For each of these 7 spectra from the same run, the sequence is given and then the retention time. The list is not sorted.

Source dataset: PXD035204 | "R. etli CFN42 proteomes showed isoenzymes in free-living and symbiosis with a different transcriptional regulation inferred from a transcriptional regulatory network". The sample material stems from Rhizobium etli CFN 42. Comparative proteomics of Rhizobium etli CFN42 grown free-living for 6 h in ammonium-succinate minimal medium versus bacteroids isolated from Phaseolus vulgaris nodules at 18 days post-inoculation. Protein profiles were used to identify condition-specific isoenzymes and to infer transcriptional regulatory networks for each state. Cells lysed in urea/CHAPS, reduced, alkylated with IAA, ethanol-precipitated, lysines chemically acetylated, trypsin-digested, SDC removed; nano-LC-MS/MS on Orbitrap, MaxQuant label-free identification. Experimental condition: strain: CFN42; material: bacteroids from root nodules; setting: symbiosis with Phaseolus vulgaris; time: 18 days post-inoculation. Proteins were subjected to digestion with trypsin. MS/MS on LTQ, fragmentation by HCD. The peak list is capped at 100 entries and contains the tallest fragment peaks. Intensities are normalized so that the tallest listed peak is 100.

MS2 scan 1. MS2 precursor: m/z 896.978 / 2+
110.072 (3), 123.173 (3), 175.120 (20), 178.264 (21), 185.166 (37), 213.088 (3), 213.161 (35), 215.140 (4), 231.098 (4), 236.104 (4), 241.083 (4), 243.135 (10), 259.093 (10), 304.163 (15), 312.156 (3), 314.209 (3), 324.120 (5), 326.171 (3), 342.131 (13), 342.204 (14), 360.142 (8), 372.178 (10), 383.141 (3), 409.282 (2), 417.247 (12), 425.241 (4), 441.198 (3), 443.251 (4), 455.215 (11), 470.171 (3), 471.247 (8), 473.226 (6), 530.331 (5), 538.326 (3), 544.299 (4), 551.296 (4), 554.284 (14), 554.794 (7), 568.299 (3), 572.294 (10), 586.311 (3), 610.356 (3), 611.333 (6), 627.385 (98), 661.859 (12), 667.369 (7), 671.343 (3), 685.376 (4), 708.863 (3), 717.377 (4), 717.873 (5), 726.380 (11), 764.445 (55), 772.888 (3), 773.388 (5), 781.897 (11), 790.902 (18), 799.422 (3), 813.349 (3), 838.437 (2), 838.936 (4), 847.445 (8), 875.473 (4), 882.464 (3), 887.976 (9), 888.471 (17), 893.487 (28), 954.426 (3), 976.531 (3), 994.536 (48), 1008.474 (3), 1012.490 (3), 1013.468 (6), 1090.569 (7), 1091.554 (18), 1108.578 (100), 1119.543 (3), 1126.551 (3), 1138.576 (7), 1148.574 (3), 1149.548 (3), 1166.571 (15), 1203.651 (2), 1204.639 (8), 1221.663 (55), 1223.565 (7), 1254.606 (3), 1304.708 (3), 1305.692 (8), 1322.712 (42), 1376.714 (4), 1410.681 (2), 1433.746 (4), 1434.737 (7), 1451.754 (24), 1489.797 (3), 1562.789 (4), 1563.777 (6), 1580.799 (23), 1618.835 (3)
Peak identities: 110.072 (immonium H) | 175.120 (y1) | 185.166 (a2) | 213.088 (int(ET-H2O)) | 213.161 (b2) | 215.140 (int(TL)) | 231.098 (int(ET)) | 241.083 (int(EE-H2O)) | 243.135 (int(LE)) | 259.093 (int(EE)) | 304.163 (y2) | 314.209 (a3) | 342.131 (int(EET-H2O)) | 342.204 (b3) | 360.142 (int(EET)) | 372.178 (int(LEE)) | 417.247 (y3) | 443.251 (a4) | 471.247 (b4) | 473.226 (int(LEET)) | 530.331 (y4) | 544.299 (a5) | 554.284 (b5-H2O) | 554.794 (y9(2+)) | 572.294 (b5) | 610.356 (y5-NH3) | 611.333 (y10(2+)) | 627.385 (y5) | 661.859 (y11(2+)) | 667.369 (b6-H2O) | 685.376 (b6) | 717.377 (y12-H2O(2+)) | 717.873 (y12-NH3(2+)) | 726.380 (y12(2+)) | 764.445 (y6) | 781.897 (y13-H2O(2+)) | 790.902 (y13(2+)) | 799.422 (b7) | 838.437 (y14-H2O(2+)) | 838.936 (y14-NH3(2+)) | 847.445 (y14(2+)) | 875.473 (y7-H2O) | 882.464 (b8-H2O) | 887.976 (parent-H2O(2+)) | 888.471 (parent-NH3(2+)) | 893.487 (y7) | 976.531 (y8-H2O) | 994.536 (y8) | 1012.490 (b9-NH3) | 1090.569 (y9-H2O) | 1091.554 (y9-NH3) | 1108.578 (y9) | 1138.576 (a10) | 1149.548 (b10-NH3) | 1166.571 (b10) | 1203.651 (y10-H2O) | 1204.639 (y10-NH3) | 1221.663 (y10) | 1304.708 (y11-H2O) | 1305.692 (y11-NH3) | 1322.712 (y11) | 1376.714 (b12) | 1433.746 (y12-H2O) | 1434.737 (y12-NH3) | 1451.754 (y12) | 1489.797 (b13) | 1562.789 (y13-H2O) | 1563.777 (y13-NH3) | 1580.799 (y13) | 1618.835 (b14)
Proposed sequence: VLEETLNTEHPLLER
Match confidence: almost certain
tR = 100.6 min

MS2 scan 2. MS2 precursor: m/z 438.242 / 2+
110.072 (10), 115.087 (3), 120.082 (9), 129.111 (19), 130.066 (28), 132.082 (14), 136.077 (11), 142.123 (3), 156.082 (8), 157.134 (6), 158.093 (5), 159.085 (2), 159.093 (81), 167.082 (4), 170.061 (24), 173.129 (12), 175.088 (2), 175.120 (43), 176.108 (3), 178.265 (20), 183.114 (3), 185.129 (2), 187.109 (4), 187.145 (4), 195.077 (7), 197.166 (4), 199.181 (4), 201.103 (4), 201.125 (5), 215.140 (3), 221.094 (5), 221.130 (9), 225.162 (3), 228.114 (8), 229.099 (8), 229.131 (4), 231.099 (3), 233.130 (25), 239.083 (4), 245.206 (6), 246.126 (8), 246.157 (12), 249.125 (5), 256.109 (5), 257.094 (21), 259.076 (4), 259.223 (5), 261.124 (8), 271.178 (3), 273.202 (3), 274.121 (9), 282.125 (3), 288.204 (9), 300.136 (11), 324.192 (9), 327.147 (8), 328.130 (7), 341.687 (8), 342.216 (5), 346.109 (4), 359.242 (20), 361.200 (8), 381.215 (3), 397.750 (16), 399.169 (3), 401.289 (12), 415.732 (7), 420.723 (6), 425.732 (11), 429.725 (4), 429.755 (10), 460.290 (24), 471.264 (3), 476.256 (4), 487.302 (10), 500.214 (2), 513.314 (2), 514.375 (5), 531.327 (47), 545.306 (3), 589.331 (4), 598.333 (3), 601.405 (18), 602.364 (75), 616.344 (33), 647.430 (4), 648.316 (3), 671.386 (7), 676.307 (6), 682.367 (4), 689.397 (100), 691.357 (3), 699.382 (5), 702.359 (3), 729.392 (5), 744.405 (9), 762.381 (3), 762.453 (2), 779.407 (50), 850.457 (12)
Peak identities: 157.134 (int(LA-CO)) | 158.093 (y1-NH3) | 159.093 (immonium W) | 175.120 (y1) | 185.129 (int(LA)) | 187.145 (int(TL-CO)) | 215.140 (int(TL)) | 229.131 (y2-NH3) | 246.126 (a2) | 246.157 (y2) | 256.109 (b2-H2O) | 274.121 (b2) | 327.147 (b3-H2O) | 342.216 (y3-NH3) | 359.242 (y3) | 429.725 (parent-NH3(2+)) | 460.290 (y4) | 513.314 (y5-H2O) | 531.327 (y5) | 602.364 (y6) | 671.386 (y7-H2O) | 689.397 (y7)
Proposed sequence: WSAATLAR
Match confidence: almost certain
tR = 69.5 min

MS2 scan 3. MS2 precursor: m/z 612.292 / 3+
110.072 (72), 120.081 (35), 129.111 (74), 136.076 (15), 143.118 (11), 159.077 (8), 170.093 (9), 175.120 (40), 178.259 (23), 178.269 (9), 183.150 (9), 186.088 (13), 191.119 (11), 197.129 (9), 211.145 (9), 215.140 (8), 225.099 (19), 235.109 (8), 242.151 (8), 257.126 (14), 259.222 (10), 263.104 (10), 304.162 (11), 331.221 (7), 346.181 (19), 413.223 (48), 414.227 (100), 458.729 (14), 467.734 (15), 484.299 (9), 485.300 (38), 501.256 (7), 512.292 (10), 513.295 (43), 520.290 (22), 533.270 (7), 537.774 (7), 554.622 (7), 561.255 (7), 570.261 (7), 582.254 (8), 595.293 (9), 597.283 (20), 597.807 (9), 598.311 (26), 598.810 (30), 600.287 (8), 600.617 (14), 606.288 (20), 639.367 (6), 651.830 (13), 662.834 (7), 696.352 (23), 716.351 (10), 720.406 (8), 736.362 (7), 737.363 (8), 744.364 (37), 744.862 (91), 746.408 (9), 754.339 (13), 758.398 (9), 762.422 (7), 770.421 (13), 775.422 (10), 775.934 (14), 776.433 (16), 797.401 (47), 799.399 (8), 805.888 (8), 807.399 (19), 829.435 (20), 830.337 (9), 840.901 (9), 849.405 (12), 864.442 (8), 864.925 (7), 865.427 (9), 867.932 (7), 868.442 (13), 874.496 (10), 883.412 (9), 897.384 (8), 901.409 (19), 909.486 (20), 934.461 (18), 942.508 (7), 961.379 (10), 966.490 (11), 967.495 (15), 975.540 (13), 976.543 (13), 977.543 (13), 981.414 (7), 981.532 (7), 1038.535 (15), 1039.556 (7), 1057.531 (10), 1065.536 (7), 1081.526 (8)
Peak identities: 110.072 (immonium H) | 120.081 (immonium F) | 136.076 (immonium Y) | 175.120 (y1) | 225.099 (b2) | 458.729 (y7-H2O(2+)) | 467.734 (y7(2+)) | 561.255 (b10-H2O(2+)) | 570.261 (b10(2+)) | 582.254 (b5) | 597.283 (y4) | 606.288 (parent-H2O(3+)) | 696.352 (y5) | 754.339 (b7) | 797.401 (y6) | 805.888 (y13(2+)) | 849.405 (y14(2+)) | 901.409 (b8) | 934.461 (y7) | 1081.526 (y8)
Proposed sequence: HSELDTAFHTVMYQR
Match confidence: almost certain
tR = 101.0 min

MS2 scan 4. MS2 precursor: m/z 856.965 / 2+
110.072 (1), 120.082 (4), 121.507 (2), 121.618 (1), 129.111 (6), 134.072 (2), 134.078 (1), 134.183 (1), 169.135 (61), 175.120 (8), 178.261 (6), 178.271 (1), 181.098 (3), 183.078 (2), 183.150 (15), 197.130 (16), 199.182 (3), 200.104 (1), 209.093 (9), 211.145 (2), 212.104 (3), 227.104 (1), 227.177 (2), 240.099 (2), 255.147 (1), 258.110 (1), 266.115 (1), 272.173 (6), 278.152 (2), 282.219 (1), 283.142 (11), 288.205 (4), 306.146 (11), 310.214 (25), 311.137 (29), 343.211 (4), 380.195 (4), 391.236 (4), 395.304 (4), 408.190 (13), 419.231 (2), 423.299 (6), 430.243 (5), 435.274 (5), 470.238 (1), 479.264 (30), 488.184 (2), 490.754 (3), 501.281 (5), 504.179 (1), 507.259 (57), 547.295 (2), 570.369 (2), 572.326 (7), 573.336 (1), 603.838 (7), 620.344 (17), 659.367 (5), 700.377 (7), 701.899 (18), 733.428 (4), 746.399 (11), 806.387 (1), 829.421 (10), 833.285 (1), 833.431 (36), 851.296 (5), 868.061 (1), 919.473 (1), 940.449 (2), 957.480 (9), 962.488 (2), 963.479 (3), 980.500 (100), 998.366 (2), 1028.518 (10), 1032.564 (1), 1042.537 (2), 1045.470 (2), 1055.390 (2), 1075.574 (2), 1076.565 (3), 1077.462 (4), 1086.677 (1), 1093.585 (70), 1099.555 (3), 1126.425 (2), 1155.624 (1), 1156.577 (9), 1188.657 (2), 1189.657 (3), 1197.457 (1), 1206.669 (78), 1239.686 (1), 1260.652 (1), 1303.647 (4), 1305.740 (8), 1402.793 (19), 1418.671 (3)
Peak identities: 110.072 (immonium H) | 120.082 (immonium F) | 169.135 (int(PV-CO)) | 175.120 (y1) | 183.078 (b2) | 197.130 (int(PV)) | 199.182 (int(LI-CO)) | 200.104 (int(AGA)) | 212.104 (a3) | 227.177 (int(LI)) | 240.099 (b3) | 283.142 (a4) | 288.205 (y2) | 310.214 (int(PVL)) | 311.137 (b4) | 380.195 (a5) | 408.190 (b5) | 423.299 (int(PVLI)) | 435.274 (y3) | 479.264 (a6) | 490.754 (y8(2+)) | 507.259 (b6) | 547.295 (y9(2+)) | 570.369 (int(PVLIF)) | 603.838 (y10(2+)) | 620.344 (b7) | 659.367 (y5) | 701.899 (y12(2+)) | 733.428 (b8) | 746.399 (y6) | 833.431 (y7) | 962.488 (y8-H2O) | 963.479 (y8-NH3) | 980.500 (y8) | 1075.574 (y9-H2O) | 1076.565 (y9-NH3) | 1093.585 (y9) | 1188.657 (y10-H2O) | 1206.669 (y10) | 1260.652 (b13-H2O) | 1305.740 (y11) | 1402.793 (y12)
Proposed sequence: (pyro)-QAGAPVLIFSSSHFLR
Match confidence: almost certain
tR = 169.6 min

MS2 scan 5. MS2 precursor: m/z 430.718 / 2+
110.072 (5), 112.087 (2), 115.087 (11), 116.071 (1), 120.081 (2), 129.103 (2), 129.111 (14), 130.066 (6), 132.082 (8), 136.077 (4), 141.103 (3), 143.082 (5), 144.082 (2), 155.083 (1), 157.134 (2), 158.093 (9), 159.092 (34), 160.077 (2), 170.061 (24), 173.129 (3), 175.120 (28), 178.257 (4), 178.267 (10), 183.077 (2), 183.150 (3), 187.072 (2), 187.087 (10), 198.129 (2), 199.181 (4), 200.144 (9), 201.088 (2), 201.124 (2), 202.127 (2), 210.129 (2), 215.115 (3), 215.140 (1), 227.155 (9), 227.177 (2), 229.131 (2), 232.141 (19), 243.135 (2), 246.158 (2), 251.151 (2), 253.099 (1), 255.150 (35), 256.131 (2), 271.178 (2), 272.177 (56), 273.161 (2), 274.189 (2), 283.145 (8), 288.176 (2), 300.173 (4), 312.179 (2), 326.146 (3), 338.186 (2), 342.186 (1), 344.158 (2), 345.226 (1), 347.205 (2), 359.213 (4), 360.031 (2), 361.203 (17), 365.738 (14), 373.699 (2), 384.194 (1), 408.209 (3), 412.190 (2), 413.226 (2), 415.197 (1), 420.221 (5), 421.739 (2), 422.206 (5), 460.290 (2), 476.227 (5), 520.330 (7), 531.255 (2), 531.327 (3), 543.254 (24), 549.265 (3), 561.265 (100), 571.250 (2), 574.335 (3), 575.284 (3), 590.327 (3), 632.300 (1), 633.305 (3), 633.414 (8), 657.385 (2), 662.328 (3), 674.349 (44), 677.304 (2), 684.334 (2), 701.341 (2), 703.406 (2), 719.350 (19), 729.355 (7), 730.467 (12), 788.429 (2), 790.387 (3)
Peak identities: 112.087 (immonium R-NH3) | 158.093 (y1-NH3) | 159.092 (immonium W) | 175.120 (y1) | 183.077 (int(EA-H2O)) | 187.072 (int(EG)) | 201.088 (int(EA)) | 215.115 (y2-NH3) | 215.140 (int(IE-CO)) | 232.141 (y2) | 243.135 (int(IE)) | 272.177 (a2) | 300.173 (b2) | 344.158 (y3-NH3) | 415.197 (y4-NH3) | 422.206 (parent-NH3(2+)) | 543.254 (y5-H2O) | 561.265 (y5) | 674.349 (y6)
Proposed sequence: WIEAEGR
Match confidence: highly likely
Likely interfering peptide: AAGSVDWR [z=2] - 143.082 (b2) | 361.203 (y2) | 476.227 (y3) | 662.328 (y5) | 719.350 (y6) | 790.387 (y7)
tR = 48.5 min

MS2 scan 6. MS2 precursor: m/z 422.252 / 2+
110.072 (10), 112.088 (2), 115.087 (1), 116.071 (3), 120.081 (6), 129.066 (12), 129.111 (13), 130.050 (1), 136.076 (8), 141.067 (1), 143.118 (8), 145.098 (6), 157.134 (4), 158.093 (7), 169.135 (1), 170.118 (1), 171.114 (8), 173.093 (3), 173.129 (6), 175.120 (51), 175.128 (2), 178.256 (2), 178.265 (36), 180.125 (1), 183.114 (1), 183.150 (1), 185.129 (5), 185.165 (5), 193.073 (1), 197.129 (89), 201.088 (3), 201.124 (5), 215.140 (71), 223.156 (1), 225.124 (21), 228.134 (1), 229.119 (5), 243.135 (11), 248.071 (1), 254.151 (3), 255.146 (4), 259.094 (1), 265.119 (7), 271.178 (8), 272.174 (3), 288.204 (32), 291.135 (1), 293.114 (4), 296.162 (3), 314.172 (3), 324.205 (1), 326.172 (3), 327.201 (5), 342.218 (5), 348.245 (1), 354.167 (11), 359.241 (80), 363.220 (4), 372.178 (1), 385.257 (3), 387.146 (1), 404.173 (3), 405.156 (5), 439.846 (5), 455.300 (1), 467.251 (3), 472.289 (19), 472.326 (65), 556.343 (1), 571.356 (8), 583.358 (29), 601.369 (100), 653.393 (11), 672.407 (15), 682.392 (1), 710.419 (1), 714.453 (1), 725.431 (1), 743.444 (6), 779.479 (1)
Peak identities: 112.088 (immonium R-NH3) | 157.134 (int(LA-CO)) | 158.093 (y1-NH3) | 175.120 (y1) | 185.129 (int(LA)) | 215.140 (a2) | 225.124 (b2-H2O) | 243.135 (b2) | 271.178 (y2-NH3) | 288.204 (y2) | 296.162 (int(ELA-H2O)) | 314.172 (int(ELA)) | 342.218 (y3-NH3) | 354.167 (b3-H2O) | 359.241 (y3) | 372.178 (b3) | 455.300 (y4-NH3) | 467.251 (b4-H2O) | 472.326 (y4) | 583.358 (y5-H2O) | 601.369 (y5) | 714.453 (y6)
Proposed sequence: EIELALR
Match confidence: almost certain
tR = 92.3 min

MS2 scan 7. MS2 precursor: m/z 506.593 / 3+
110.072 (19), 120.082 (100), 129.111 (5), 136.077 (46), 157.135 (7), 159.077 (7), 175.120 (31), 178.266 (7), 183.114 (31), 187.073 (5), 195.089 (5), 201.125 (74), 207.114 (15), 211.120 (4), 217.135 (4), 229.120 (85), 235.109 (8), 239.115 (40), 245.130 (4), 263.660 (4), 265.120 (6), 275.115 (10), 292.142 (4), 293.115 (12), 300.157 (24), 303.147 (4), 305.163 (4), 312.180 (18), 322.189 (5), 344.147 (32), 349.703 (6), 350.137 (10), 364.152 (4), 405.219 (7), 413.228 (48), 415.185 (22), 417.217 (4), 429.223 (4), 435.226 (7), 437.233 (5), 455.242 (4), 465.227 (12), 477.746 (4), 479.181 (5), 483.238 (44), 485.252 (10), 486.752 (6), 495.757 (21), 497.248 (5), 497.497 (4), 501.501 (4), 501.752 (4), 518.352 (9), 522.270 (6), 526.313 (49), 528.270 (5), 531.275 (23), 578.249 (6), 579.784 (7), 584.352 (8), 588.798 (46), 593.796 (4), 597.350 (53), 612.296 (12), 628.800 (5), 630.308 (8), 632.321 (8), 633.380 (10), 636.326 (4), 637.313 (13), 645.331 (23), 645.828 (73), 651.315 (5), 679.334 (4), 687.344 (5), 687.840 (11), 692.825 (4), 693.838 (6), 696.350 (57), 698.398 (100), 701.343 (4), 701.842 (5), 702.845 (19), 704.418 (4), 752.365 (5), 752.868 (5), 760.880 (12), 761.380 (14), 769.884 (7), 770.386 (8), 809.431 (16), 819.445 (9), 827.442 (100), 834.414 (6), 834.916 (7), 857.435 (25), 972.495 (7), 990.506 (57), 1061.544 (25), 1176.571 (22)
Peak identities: 110.072 (immonium H) | 136.077 (immonium Y) | 159.077 (int(DA-CO)) | 175.120 (y1) | 187.073 (int(DA)) | 201.125 (a2) | 207.114 (int(AY-CO)) | 211.120 (int(TH-CO)) | 229.120 (b2) | 235.109 (int(AY)) | 239.115 (int(TH)) | 263.660 (y4(2+)) | 265.120 (int(YE-CO)) | 293.115 (int(YE)) | 300.157 (int(LDA)) | 312.180 (y2) | 344.147 (int(DLD)) | 349.703 (y6(2+)) | 350.137 (int(DAY)) | 364.152 (int(AYE)) | 405.219 (y7-H2O(2+)) | 413.228 (y3) | 415.185 (int(DLDA)) | 479.181 (int(DAYE)) | 486.752 (y8-H2O(2+)) | 495.757 (y8(2+)) | 522.270 (y9-H2O(2+)) | 526.313 (y4) | 528.270 (b5) | 531.275 (y9(2+)) | 579.784 (y10-H2O(2+)) | 597.350 (y5) | 636.326 (y11-H2O(2+)) | 645.331 (y11(2+)) | 693.838 (y12-H2O(2+)) | 698.398 (y6) | 702.845 (y12(2+)) | 809.431 (y7-H2O) | 827.442 (y7) | 972.495 (y8-H2O) | 990.506 (y8) | 1061.544 (y9) | 1176.571 (y10)
Proposed sequence: LDLDAYETALTHR
Match confidence: almost certain
tR = 125.0 min